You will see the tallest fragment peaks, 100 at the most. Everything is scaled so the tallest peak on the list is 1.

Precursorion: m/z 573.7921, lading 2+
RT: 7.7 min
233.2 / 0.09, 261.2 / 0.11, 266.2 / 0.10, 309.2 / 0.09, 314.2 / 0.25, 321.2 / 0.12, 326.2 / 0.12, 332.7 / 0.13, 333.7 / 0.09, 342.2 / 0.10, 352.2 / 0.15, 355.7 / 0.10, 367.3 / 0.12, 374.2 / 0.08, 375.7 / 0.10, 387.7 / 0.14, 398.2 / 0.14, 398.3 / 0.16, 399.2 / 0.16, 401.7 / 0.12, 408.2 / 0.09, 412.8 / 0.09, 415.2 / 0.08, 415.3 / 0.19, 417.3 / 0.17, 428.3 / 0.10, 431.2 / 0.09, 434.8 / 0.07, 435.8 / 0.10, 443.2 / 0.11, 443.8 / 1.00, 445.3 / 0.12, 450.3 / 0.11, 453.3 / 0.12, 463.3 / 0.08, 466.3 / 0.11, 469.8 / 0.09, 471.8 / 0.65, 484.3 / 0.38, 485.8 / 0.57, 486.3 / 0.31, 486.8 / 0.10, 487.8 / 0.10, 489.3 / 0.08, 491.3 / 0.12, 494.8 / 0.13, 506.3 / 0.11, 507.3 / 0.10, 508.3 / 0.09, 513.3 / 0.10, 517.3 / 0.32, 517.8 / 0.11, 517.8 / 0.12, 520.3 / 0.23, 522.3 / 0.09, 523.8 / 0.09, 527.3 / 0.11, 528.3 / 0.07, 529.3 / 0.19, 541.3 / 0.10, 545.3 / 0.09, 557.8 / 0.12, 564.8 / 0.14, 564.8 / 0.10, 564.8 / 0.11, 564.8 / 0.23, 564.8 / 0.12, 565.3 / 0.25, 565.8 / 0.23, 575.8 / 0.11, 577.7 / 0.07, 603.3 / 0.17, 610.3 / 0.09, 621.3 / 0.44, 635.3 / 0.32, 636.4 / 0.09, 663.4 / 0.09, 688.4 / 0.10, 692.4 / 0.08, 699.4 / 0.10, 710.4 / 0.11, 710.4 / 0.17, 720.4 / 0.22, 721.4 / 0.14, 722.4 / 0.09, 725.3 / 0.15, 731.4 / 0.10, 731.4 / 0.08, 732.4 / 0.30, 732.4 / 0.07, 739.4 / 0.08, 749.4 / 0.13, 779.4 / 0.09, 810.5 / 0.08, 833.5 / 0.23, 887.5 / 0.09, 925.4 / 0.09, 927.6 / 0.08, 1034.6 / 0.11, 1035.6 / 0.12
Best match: IFHQHGIHSA
Match probability: 0.99
Could also be: nothing close
Calculated mass: 1145.5730 Da; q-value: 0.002; Organism: Saccharomyces cerevisiae; Neutral mass: 1145.570 Da; Peptide ends: one end was not made by the enzyme
Peak annotations:
* 233.2 = a(2)
* 261.2 = b(2)
* 314.2 = y(3)
* 398.3 = b(3)
* 434.8 = y(8)-H2O++
* 443.8 = y(8)++
* 466.3 = y(5)-H2O
* 484.3 = y(5)
* 485.8 = b(8)++
* 517.3 = y(9)++
* 564.8 = precursor-H2O++
* 603.3 = y(6)-H2O
* 621.3 = y(6)
* 663.4 = b(5)
* 692.4 = a(6)
* 720.4 = b(6)
* 731.4 = y(7)-H2O
* 732.4 = y(7)-NH3
* 749.4 = y(7)
* 833.5 = b(7)

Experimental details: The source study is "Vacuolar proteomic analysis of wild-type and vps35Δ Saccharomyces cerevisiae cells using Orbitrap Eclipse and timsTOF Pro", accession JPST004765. Source organism: Saccharomyces cerevisiae. Sample conditions: strain: BY4741; material: isolated vacuoles; genotype: wild type; time: stationary phase. Protease for the digest: trypsin. Low-resolution MS/MS; allow 0.5 m/z on fragment masses.